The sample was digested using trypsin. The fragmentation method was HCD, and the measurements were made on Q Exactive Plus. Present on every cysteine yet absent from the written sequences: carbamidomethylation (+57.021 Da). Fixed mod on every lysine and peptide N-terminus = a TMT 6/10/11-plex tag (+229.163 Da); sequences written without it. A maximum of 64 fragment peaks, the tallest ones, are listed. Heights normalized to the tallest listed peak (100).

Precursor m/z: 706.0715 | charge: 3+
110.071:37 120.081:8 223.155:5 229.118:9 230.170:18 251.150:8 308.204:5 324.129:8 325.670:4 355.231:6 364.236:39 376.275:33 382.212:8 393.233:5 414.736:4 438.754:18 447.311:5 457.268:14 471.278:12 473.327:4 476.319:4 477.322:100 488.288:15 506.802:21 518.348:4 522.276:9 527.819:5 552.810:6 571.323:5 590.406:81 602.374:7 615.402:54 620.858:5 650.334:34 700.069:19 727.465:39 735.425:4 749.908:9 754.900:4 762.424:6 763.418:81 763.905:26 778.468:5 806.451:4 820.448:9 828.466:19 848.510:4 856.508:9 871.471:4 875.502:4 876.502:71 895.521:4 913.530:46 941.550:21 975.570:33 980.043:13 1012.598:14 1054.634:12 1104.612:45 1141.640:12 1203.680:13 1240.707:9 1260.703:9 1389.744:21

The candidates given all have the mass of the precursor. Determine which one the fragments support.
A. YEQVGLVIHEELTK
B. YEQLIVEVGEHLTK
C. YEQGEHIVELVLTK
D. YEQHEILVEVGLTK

Answer: B

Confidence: very high
Fragment matches: 110.071: imm. H, 223.155: HL-CO internal, 229.118: VE internal, 230.170: cleaved tag, 251.150: HL internal, 324.129: GEH internal, 355.231: y4-H2O²⁺, 364.236: y4²⁺, 376.275: y1, 393.233: b1, 457.268: y6²⁺, 477.322: y2, 506.802: y7²⁺, 522.276: b2, 571.323: y8²⁺, 590.406: y3, 620.858: y9²⁺, 650.334: b3, 700.069: precursor-H2O³⁺, 727.465: y4, 735.425: a4, 754.900: b11-H2O²⁺, 763.418: b4, 763.905: b11²⁺, 820.448: b12²⁺, 848.510: a5, 856.508: y5, 876.502: b5, 895.521: y6-H2O, 913.530: y6, 975.570: b6, 1012.598: y7, 1104.612: b7, 1141.640: y8, 1203.680: b8, 1240.707: y9, 1260.703: b9, 1389.744: b10